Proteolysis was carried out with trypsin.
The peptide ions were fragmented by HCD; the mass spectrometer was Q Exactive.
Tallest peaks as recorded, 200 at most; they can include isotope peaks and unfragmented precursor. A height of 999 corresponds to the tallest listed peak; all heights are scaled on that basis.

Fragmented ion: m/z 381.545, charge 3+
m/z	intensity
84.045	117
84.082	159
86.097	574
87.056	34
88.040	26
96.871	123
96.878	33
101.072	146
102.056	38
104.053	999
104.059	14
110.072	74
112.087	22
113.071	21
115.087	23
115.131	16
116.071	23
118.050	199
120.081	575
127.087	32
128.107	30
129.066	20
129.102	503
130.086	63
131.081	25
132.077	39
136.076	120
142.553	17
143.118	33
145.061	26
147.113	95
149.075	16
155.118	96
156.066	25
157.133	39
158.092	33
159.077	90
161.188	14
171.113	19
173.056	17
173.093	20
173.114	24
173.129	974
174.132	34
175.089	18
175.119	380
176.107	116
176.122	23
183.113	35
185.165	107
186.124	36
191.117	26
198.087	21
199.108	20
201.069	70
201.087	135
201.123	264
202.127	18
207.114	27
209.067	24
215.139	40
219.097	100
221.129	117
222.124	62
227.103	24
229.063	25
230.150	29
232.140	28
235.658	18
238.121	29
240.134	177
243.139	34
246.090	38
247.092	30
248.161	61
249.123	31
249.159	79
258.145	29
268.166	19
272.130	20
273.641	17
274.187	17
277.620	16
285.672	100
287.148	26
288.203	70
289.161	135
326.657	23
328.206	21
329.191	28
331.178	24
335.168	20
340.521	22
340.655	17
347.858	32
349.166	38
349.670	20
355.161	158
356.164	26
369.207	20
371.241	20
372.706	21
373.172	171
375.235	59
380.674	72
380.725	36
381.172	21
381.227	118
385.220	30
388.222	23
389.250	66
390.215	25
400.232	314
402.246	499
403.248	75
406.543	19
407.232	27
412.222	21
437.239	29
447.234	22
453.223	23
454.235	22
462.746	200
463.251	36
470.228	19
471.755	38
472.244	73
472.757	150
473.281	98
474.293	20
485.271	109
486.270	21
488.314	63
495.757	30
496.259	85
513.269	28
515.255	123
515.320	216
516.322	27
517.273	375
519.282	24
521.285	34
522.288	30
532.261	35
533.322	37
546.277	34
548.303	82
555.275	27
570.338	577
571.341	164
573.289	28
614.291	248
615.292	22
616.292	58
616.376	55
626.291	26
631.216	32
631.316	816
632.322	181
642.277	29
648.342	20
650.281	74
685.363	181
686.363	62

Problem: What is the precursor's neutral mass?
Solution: Taking the proton mass 1.00728 off the m/z and then multiplying by 3 gives 1141.613 Da.

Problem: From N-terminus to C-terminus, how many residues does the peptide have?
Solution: Residues: 10.

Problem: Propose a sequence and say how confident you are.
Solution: TVEKDPALNR
Probability correct: 99%

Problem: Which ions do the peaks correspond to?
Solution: 84.05: imm E-H2O; 84.08: imm K-NH3; 86.10: imm L/I; 87.06: imm N; 88.04: imm D; 102.06: imm E; 112.09: imm R-NH3; 158.09: y1-NH3; 173.13: a2; 174.13: a2 iso1; 175.12: y1; 176.12: y1 iso1; 183.11: b2-H2O; 201.12: b2; 202.13: b2 iso1; 285.67: y5²⁺; 287.15: b5²⁺; 289.16: y2; 355.16: internal EKD-H2O; 356.16: internal EKD-H2O iso1; 373.17: internal EKD; 385.22: y3-NH3; 402.25: y3; 403.25: y3 iso1; 407.23: y7²⁺; 412.22: internal KDPA; 462.75: y8-H2O²⁺; 463.25: y8-H2O²⁺ iso1; 470.23: internal EKDP; 471.76: y8²⁺; 472.24: internal VEKD; 473.28: y4; 521.29: y9²⁺; 555.28: b5-H2O; 570.34: y5; 571.34: y5 iso1; 573.29: b5; 685.36: y6; 686.36: y6 iso1

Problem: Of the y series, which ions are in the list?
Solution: y1, y2, y3, y4, y5, y6, y7, y8 and y9.

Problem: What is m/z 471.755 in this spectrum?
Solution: The peak at m/z 471.755 is y8²⁺: the last 8 residues (EKDPALNR), charge 2+.